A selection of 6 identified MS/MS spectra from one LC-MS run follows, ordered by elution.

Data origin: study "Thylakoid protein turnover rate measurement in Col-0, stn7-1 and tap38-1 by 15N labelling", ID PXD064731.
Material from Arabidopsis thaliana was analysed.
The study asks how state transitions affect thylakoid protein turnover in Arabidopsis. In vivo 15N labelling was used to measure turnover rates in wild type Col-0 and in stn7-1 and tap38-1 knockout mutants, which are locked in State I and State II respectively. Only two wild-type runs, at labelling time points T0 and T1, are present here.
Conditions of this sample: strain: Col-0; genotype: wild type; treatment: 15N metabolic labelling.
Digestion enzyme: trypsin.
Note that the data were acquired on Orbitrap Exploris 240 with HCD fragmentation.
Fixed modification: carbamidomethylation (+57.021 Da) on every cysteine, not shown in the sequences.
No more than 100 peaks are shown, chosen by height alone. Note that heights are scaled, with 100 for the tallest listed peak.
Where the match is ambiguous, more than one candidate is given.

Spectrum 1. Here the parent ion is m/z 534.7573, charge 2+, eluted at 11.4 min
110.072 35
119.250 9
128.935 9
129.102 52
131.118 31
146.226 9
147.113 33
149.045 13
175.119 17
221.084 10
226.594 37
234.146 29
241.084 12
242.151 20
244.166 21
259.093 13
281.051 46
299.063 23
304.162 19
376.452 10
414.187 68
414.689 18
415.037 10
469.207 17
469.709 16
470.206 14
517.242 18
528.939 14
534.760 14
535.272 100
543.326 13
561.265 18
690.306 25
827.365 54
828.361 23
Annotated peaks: 414.187 y6²⁺, 827.365 y6, 110.072 immonium H, 690.306 y5, 828.361 y6 13C, 242.151 b2, 304.162 y2, 414.689 y6²⁺ 13C, 561.265 y4, 175.119 y1, 469.207 y7-H2O²⁺, 469.709 y7-H2O²⁺ 13C, 534.760 prec²⁺
Peptide: LQHEQEER
Certainty: 99%
Alternatives: none in contention
Elemental formula: C43H69N15O17; Calculated monoisotopic mass: 1067.4996 Da; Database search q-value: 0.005

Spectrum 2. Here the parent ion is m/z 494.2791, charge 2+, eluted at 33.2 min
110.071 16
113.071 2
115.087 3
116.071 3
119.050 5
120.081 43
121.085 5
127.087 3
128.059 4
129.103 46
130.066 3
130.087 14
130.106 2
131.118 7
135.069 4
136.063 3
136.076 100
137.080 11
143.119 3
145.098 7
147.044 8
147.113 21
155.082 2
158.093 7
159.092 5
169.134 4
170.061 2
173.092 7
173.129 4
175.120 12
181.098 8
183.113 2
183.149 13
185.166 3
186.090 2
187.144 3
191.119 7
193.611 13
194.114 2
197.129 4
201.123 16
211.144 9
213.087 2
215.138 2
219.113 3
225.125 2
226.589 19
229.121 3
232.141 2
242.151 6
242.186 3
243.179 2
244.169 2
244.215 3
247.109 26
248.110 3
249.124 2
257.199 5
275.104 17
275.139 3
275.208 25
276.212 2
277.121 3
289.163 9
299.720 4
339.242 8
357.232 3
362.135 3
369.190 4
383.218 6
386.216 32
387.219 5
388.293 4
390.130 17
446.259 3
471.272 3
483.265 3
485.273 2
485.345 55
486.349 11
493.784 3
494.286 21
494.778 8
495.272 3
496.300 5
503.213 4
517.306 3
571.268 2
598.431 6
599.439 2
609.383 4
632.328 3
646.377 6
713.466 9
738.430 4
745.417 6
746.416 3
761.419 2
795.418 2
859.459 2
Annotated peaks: 136.076 immonium Y, 485.345 y4, 129.103 y1-H2O, 247.109 a2, 275.208 y2, 147.113 y1, 275.104 b2, 390.130 b3, 130.087 y1-NH3, 137.080 immonium Y 13C, 486.349 y4 13C, 713.466 y6, 339.242 internal-PIK, 598.431 y5, 257.199 y2-H2O, 388.293 y3, 503.213 b4, 299.720 y5²⁺, 357.232 y6²⁺, 362.135 a3, 248.110 a2 13C, 243.179 y4²⁺, 276.212 y2 13C, 599.439 y5 13C, 130.106 y1-H2O 13C, 485.273 prec-H2O²⁺
Peptide: [Gln->pyro-Glu]-QYDLPIKK
Certainty: 99%
Alternatives: none in contention
Elemental formula: C47H74N10O13; Calculated monoisotopic mass: 986.5437 Da; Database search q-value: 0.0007

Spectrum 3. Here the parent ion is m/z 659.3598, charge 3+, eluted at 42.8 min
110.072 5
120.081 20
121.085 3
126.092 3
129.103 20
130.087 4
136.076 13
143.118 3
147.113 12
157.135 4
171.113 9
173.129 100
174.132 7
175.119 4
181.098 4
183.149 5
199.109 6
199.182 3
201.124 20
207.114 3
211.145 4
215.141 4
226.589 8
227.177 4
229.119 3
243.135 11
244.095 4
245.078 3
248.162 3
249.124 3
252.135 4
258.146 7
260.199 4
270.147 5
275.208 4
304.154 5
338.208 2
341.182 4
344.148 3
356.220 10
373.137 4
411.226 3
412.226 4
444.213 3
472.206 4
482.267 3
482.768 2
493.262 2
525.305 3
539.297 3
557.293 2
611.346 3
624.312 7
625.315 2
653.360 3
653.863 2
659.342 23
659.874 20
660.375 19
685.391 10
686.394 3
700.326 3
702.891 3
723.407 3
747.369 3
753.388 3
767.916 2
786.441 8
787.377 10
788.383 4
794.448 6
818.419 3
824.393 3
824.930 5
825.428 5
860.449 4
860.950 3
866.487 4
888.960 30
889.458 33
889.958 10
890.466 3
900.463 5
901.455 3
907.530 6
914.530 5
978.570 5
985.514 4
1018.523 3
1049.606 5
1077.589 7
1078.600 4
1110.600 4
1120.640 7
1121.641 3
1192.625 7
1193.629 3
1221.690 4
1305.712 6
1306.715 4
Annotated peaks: 136.076 immonium Y, 787.377 y6, 624.312 y5, 110.072 immonium H, 900.463 y7, 175.119 y1, 788.383 y6 13C, 866.487 b8, 1110.600 y9, 482.267 b9²⁺, 653.360 prec-H2O³⁺, 753.388 b7, 625.315 y5 13C, 482.768 b9²⁺ 13C, 767.916 b14-NH3²⁺
Peptide: GKEHSTILPLLYAQYSR
Certainty: 90%
Alternatives: none in contention
Elemental formula: C90H142N24O26; Calculated monoisotopic mass: 1975.0527 Da; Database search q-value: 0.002
Probably co-isolated: SLGADEVLDYKTPEGAALK (3+), giving 147.113 y1, 201.124 b2, 258.146 b3, 260.199 y2, 444.213 b5, 685.391 y7, 786.441 y8, 914.530 y9, 1077.589 y10, 1192.625 y11, 1305.712 y12

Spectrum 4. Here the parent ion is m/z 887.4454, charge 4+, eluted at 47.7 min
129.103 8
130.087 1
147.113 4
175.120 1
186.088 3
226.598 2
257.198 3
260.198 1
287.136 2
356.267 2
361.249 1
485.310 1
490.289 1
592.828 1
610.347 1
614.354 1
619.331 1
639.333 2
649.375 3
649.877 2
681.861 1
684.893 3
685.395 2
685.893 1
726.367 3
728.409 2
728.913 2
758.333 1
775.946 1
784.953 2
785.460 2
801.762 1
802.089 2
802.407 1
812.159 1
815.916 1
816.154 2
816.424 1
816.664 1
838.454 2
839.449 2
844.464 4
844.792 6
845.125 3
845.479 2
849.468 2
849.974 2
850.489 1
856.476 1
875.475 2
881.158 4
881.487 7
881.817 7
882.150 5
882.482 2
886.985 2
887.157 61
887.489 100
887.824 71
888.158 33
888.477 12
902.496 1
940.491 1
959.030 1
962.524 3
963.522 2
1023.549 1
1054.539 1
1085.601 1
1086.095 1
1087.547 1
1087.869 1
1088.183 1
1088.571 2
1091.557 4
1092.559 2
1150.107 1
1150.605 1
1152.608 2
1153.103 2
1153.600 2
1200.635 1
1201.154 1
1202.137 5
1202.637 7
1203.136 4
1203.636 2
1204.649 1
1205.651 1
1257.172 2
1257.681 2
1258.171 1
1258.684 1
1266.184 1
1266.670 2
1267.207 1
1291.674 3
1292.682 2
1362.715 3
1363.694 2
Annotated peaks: 726.367 y8, 186.088 b2, 839.449 y9, 287.136 b3, 639.333 y7, 1054.539 y11, 1087.547 y32³⁺, 175.120 y1, 940.491 y10
Peptide: ANTPGIENVVISTHCQNDLGLSTANTLSGAHAGAR
Certainty: 90%
Alternatives: none in contention
Elemental formula: C146H240N48O53S; Calculated monoisotopic mass: 3545.7281 Da; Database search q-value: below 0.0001

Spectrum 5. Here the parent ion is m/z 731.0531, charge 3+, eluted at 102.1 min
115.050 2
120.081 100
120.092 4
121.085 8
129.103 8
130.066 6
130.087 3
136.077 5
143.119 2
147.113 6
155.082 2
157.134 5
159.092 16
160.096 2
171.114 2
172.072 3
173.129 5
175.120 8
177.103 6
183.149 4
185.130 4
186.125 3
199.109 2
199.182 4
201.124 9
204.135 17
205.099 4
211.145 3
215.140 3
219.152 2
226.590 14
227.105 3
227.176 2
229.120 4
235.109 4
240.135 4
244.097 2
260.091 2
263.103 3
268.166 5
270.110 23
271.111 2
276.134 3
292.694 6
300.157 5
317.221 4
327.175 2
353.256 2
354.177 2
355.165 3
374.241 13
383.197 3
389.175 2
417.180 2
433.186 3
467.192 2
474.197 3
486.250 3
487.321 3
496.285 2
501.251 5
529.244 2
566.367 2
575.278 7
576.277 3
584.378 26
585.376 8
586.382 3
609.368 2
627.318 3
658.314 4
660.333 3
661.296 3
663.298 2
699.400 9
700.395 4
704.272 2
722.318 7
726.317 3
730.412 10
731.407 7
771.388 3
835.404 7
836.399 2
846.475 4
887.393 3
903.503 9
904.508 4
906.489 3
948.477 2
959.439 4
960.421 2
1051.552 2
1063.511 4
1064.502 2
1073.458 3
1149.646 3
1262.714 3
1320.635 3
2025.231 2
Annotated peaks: 175.120 y1, 722.318 y6, 575.278 y5, 835.404 y7, 300.157 b3, 157.134 a2, 658.314 y6-CH4SO, 1063.511 y9, 185.130 b2, 576.277 y5 13C, 1320.635 y12, 627.318 b6-H2O, 948.477 y8
Peptide: LADIMTILGSIDIIM[Oxidation]GEVDR
Certainty: 90%
Alternatives: none in contention
Elemental formula: C94H163N23O32S2; Calculated monoisotopic mass: 2190.1276 Da; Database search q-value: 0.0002; Source protein: NAD(P)H-quinone oxidoreductase subunit H, chloroplastic (ndhH, P56753); Organism: Arabidopsis thaliana

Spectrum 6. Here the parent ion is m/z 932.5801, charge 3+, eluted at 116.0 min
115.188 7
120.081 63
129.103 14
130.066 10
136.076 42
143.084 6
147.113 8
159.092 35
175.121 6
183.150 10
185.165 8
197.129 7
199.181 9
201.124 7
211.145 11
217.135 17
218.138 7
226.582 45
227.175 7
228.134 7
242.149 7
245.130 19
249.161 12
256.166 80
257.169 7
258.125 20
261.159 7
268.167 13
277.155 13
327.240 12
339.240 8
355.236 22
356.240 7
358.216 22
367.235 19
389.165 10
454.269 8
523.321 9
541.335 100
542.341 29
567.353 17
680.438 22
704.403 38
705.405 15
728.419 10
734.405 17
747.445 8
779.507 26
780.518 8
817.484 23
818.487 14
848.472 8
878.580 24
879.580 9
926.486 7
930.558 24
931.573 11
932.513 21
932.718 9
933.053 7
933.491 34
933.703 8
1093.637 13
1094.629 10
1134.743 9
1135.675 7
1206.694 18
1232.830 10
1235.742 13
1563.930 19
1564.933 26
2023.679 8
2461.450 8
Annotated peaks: 541.335 y5, 256.166 b3, 120.081 immonium F, 136.076 immonium Y, 704.403 y6, 542.341 y5 13C, 1564.933 y13 13C, 930.558 y8, 817.484 y7, 358.216 internal-PFL, 355.236 b4, 1563.930 y13, 245.130 internal-PF, 367.235 internal-IVPG, 1206.694 y10, 567.353 internal-PGLVSL, 217.135 internal-PF-CO, 705.405 y6 13C, 129.103 y1-H2O, 818.487 y7 13C, 1093.637 y9, 268.167 internal-PGL, 277.155 internal-LY, 327.240 a4, 249.161 internal-LY-CO, 199.181 internal-LI-CO, 523.321 y5-H2O, 147.113 y1, 454.269 internal-PGLVS, 747.445 internal-PFLLYL, 261.159 internal-FL, 197.129 internal-VP, 356.240 b4 13C, 227.175 internal-LI, 1135.675 y20-NH3²⁺, 201.124 internal-SL, 257.169 b3 13C, 143.084 b2
Peptide: AAIVPGLVSLIVVPFLLYLIYPPTVK
Certainty: 90%
Alternatives: none in contention
Elemental formula: C141H227N27O31; Calculated monoisotopic mass: 2794.7016 Da; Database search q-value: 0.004; Source protein: Dicarboxylate transporter 1, chloroplastic (DIT1, Q9LXV3); Organism: Arabidopsis thaliana